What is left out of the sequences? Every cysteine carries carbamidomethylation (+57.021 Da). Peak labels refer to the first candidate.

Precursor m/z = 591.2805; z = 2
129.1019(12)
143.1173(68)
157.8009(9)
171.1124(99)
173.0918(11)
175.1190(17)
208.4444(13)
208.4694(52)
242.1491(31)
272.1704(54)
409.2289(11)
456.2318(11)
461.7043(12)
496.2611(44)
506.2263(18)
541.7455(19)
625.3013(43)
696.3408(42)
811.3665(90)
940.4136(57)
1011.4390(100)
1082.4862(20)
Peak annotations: 175.1190 y1+; 272.1704 y2+; 409.2289 y3+; 496.2611 y4+; 625.3013 y5+; 696.3408 y6+; 811.3665 y7+; 940.4136 y8+; 1011.4390 y9+; 506.2263 y9++; 1082.4862 y10+; 541.7455 y10++; 171.1124 b2+; 242.1491 b3+; 461.7043 y8-H2O++; 143.1173 a2+
Top hit: VAAEDAESHPR
P(correct): 0.99
Close rivals: none
Formula: C48H76N16O19; Calculated mass: 1180.5473 Da; Intensity explained: 87%; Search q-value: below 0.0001; Source protein: Protein phosphatase (RAM_45875, A0A9R0UE86); Organism: Amycolatopsis mediterranei; Order not fixed by the main ion series: none

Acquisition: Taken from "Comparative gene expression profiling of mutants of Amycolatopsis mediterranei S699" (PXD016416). The sample under study is from Amycolatopsis mediterranei S699. Recorded for this sample: material: cells. Protease used: trypsin. For these measurements the instrument was Q Exactive.